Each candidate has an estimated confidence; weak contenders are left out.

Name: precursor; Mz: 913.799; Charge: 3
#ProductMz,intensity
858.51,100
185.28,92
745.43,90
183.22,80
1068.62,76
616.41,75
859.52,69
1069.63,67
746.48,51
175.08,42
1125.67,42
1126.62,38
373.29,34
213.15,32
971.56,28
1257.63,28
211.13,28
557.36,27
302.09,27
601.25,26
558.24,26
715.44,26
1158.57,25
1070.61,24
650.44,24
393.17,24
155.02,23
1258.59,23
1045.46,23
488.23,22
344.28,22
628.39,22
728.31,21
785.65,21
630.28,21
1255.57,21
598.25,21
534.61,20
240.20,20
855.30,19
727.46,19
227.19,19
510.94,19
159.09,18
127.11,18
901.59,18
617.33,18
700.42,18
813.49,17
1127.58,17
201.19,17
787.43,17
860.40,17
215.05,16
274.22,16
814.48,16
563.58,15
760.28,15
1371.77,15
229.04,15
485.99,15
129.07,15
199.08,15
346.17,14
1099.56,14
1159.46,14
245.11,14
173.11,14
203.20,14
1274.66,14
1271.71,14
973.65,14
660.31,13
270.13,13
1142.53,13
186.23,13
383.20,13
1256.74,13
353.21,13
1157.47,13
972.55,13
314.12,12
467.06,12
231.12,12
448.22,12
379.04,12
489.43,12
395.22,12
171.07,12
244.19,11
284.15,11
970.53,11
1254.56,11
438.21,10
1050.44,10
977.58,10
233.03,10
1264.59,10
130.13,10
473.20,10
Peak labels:
175.08: y1
185.28: a2
213.15: b2
270.13: b3
274.22: y2
373.29: y3
488.23: y4
616.41: y5
617.33: y5 isotope
650.44: b7
745.43: y6
746.48: y6 isotope
813.49: b8
858.51: y7
859.52: y7 isotope
971.56: y8
972.55: y8 isotope
1045.46: y18^2+
1068.62: y9
1125.67: y10
1142.53: b11
1254.56: y11
1257.63: b12
1258.59: b12 isotope
Peptide call: LVGATAHYVTEDLDEGPIIEQDVVR (0.99)
Modified residues: none; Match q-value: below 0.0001; Species: Mycolicibacterium smegmatis; Precursor neutral mass: 2738.375 Da; Residues the ladder does not order: L1-V2, A4-H7, V9-E11, L13-D14

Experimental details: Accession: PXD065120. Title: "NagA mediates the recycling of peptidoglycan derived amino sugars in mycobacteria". Sample: Mycolicibacterium smegmatis. For digestion, trypsin was used. The spectra were recorded on Orbitrap Fusion. Fragment masses are of low resolution, good to about 0.5 m/z.